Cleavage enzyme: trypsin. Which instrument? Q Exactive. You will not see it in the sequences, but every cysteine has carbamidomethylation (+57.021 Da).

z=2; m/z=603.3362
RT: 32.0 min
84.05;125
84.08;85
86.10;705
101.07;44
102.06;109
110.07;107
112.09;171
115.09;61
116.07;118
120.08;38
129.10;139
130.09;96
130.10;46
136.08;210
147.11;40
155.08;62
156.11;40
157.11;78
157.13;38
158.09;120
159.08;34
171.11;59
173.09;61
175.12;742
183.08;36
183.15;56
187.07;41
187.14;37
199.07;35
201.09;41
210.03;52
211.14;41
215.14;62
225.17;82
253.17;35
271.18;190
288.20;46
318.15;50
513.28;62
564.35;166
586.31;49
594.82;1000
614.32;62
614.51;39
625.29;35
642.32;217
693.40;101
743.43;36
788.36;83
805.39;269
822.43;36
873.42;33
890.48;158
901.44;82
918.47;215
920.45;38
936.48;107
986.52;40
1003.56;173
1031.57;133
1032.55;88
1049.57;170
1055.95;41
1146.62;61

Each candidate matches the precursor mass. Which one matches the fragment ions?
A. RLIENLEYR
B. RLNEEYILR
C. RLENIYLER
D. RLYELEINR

RLNEEYILR, candidate B. Number of matched b and y ions: 4 for A, 12 for B, 6 for C and 4 for D.

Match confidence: secure
Explained peaks: 594.82: prec-NH3²⁺, 175.12: y1, 86.10: L/I immonium, 805.39: b6, 642.32: b5, 918.47: b7, 136.08: Y immonium, 271.18: y2-NH3, 1003.56: a8, 112.09: R-NH3 immonium, 1049.57: y8, 564.35: y4, 890.48: a7, 1031.57: b8, 84.05: E-H2O immonium, 158.09: y1-NH3, 102.06: E immonium, 936.48: y7, 693.40: y5, 1032.55: y8-NH3, 788.36: b6-NH3, 901.44: b7-NH3, 157.11: y1-H2O, 513.28: b4, 614.32: a5, 288.20: y2, 822.43: y6, 253.17: b2-NH3, 625.29: b5-NH3